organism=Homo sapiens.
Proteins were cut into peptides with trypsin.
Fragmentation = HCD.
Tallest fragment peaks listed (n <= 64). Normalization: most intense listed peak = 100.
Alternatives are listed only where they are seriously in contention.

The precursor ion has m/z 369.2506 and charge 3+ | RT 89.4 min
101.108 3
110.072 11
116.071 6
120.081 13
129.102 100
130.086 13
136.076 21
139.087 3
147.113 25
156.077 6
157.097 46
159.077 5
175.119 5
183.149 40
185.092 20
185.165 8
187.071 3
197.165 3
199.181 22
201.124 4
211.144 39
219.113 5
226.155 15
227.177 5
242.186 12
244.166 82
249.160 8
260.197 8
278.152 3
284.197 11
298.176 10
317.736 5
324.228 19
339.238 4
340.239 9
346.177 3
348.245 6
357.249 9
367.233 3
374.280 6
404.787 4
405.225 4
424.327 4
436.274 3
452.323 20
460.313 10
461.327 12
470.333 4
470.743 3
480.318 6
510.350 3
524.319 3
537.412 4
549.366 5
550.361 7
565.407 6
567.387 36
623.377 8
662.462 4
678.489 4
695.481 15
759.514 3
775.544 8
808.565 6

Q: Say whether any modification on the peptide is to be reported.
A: No modifications to list.

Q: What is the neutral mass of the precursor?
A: That works out to 1104.730 Da: (m/z − 1.00728) × 3.

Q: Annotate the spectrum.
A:
147.113 → y1 +K
244.166 → y2 +P
357.249 → y3 +I
470.333 → y4 +L
567.387 → y5 +P
284.197 → y5++
695.481 → y6 +K
348.245 → y6++
808.565 → y7 +I
404.787 → y7++
461.327 → y8++ +I
340.239 → y9+++ +P
185.092 → b2 +SP
298.176 → b3 +I
480.318 → b9++
129.102 → y1-H2O
130.086 → y1-NH3
226.155 → y2-H2O
339.238 → y3-H2O
452.323 → y4-H2O
550.361 → y5-NH3
157.097 → a2
324.228 → int PII
662.462 → int PIIKPL
101.108 → immonium K

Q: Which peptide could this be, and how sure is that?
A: SPIIKPLIPK, 99%